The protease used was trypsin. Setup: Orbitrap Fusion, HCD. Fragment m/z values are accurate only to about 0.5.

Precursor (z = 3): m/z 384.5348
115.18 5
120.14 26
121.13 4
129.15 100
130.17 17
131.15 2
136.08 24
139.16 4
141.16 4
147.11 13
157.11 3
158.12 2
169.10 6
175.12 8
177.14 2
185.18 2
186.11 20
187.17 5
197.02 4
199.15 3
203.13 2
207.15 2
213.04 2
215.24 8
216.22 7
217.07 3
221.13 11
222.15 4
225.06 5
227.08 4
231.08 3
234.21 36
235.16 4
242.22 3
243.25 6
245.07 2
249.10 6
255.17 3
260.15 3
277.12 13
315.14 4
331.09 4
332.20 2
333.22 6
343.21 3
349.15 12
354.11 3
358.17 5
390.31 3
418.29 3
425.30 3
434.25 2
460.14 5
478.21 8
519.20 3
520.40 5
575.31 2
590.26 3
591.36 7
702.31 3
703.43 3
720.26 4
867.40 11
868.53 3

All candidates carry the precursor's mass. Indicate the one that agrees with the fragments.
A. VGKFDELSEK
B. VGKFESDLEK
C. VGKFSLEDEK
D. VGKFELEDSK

Choice D (VGKFELEDSK). The b and y ion matches total 6 for A, 7 for B, 9 for C and 12 for D.

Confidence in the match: confident
Peak assignments: imm F (120.14); a2 or y1-H2O (129.15); y1 (147.11); b2 (157.11); y2 (234.21); y3 (349.15); y7++ (434.25); y4 (478.21); y5 (591.36); y6 (720.26); y7 (867.40); y7 isotope (868.53)